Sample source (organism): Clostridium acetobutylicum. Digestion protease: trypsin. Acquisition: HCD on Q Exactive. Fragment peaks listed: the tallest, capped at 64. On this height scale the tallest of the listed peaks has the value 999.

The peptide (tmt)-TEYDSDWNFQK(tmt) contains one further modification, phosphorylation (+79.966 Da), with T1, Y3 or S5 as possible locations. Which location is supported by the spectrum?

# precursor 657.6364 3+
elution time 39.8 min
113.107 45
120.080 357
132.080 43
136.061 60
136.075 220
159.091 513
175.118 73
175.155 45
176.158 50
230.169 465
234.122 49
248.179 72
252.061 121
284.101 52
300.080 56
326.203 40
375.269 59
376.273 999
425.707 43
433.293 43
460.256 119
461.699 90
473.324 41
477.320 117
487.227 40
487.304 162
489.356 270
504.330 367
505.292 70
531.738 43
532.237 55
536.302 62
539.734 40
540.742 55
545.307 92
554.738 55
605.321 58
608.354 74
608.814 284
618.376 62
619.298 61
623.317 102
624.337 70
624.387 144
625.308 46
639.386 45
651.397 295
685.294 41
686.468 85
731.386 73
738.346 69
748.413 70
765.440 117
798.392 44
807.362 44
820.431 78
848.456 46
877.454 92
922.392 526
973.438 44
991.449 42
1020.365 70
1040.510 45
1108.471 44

Take b3 at 623.317 and b4 at 738.346: this evidence fits S5 and not Y3. A fit to b2 at 460.256, b3 at 623.317 and b4 at 738.346 is obtained with S5 and not with T1. The answer is S5, corresponding to (tmt)-TEYDS(ph)DWNFQK(tmt).

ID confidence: 99%
Annotated peaks:
m/z 376.273: y1
m/z 504.330: y2
m/z 651.397: y3
m/z 326.203: y3 2+
m/z 765.440: y4
m/z 460.256: b2
m/z 623.317: b3
m/z 738.346: b4
m/z 1020.365: b6
m/z 487.304: y2-NH3
m/z 748.413: y4-NH3
m/z 807.362: b5-H3PO4
m/z 922.392: b6-H3PO4
m/z 1108.471: b7-H3PO4
m/z 120.080: imm F
m/z 136.075: imm Y
m/z 159.091: imm W
m/z 230.169: tag ion